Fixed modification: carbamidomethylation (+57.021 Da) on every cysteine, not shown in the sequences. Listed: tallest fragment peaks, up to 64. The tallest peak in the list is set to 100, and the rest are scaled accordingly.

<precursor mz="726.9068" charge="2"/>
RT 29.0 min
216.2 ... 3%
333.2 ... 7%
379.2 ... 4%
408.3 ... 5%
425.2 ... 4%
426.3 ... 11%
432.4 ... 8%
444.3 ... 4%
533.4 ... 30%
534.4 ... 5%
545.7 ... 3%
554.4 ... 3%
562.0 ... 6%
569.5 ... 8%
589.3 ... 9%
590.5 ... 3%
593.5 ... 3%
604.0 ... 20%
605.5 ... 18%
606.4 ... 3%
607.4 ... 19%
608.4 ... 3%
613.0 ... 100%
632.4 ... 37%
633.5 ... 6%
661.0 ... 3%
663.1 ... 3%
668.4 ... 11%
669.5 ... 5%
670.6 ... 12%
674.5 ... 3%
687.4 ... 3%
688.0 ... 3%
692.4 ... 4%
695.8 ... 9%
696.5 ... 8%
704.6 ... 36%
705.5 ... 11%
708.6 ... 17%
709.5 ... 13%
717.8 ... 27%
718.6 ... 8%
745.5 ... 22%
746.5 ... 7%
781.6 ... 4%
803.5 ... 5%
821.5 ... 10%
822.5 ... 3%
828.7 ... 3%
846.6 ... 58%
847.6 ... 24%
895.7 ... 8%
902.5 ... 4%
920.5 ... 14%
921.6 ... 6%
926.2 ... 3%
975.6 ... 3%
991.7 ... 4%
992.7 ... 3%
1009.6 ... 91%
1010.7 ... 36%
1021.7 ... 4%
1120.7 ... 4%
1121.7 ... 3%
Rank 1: LDSKYTLVTVSAR, secure, 99%
Chemical formula: C64H109N17O21 | Mass error: +0.4 ppm | Intensity explained: 73% | Protein's organism: Bacillus subtilis | Observed mass: 1451.799 Da | Order not fixed by the main ion series: S11-R13
Fragment matches: 333.2 -> y3 | 426.3 -> b4-H2O | 432.4 -> y4 | 444.3 -> b4 | 533.4 -> y5 | 534.4 -> y5 13C | 569.5 -> y10++ | 589.3 -> b5-H2O | 604.0 -> y11-H2O++ | 607.4 -> b5 | 608.4 -> b5 13C | 613.0 -> y11++ | 632.4 -> y6 | 633.5 -> y6 13C | 670.6 -> y12++ | 717.8 -> prec-H2O++ | 745.5 -> y7 | 746.5 -> y7 13C | 803.5 -> b7-H2O | 821.5 -> b7 | 822.5 -> b7 13C | 846.6 -> y8 | 847.6 -> y8 13C | 902.5 -> b8-H2O | 920.5 -> b8 | 921.6 -> b8 13C | 991.7 -> y9-H2O | 992.7 -> y9-H2O 13C | 1009.6 -> y9 | 1010.7 -> y9 13C | 1021.7 -> b9

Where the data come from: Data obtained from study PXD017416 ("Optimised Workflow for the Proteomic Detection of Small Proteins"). Species sampled: Bacillus subtilis subsp. subtilis str. 168. The sample: strain: 168 trp+; material: cells (intracellular proteins); extract: Arg-C digest; method: LTQ Orbitrap Elite, CID. Precursors were fragmented using CID. Fragment masses are of low resolution, good to about 0.5 m/z.